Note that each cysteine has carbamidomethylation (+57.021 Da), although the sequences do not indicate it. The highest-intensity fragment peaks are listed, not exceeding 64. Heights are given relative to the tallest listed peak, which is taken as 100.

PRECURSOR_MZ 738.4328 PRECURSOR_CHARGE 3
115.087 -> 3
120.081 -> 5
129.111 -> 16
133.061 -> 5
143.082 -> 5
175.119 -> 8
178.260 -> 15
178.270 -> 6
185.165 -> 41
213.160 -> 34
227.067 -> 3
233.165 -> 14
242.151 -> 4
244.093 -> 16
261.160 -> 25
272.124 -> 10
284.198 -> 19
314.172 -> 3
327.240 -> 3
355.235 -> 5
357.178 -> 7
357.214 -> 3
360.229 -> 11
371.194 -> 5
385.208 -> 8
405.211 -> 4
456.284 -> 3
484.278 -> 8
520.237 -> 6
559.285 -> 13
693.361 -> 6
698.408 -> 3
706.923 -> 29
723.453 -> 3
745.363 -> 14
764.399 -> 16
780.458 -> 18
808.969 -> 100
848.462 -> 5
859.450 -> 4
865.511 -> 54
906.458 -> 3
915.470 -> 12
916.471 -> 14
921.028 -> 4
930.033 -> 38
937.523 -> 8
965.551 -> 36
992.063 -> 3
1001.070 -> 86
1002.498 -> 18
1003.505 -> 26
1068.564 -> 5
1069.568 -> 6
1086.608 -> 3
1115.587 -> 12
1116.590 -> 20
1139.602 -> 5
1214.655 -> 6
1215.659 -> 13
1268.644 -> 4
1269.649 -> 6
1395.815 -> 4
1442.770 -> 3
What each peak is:
m/z 115.087: int. AA-CO
m/z 120.081: imm(F)
m/z 143.082: int. AA
m/z 175.119: y(1)
m/z 185.165: a(2)
m/z 213.160: b(2)
m/z 242.151: int. VAA
m/z 272.124: int. AAE
m/z 284.198: b(3)
m/z 314.172: int. AEI
m/z 327.240: a(4)
m/z 355.235: b(4)
m/z 371.194: int. VAAE
m/z 385.208: int. AAEI
m/z 456.284: a(5)
m/z 484.278: b(5)
m/z 698.408: y(13)-NH3^2+
m/z 706.923: y(13)^2+
m/z 780.458: y(14)^2+
m/z 808.969: y(15)^2+
m/z 848.462: y(8)
m/z 865.511: y(16)^2+
m/z 921.028: y(17)-H2O^2+
m/z 930.033: y(17)^2+
m/z 965.551: y(18)^2+
m/z 992.063: y(19)-H2O^2+
m/z 1001.070: y(19)^2+
m/z 1086.608: y(10)-NH3
m/z 1395.815: y(13)-NH3
Interpretation: LVAAEIGFPLVVRPSYVLGGR (90%)
Mods: none; Calculated mass: 2212.2732 Da; Intensity explained: 61%

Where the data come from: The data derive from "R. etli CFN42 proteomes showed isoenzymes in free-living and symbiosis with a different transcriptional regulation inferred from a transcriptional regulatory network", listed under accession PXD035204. The sample derives from Rhizobium etli CFN 42. Conditions of this sample: strain: CFN42; material: free-living cells; setting: free-living culture; time: 6 h growth; medium: minimal medium with ammonium chloride and succinate. Proteins were cut into peptides with trypsin. Peptides were fragmented with HCD and the spectra were recorded on LTQ.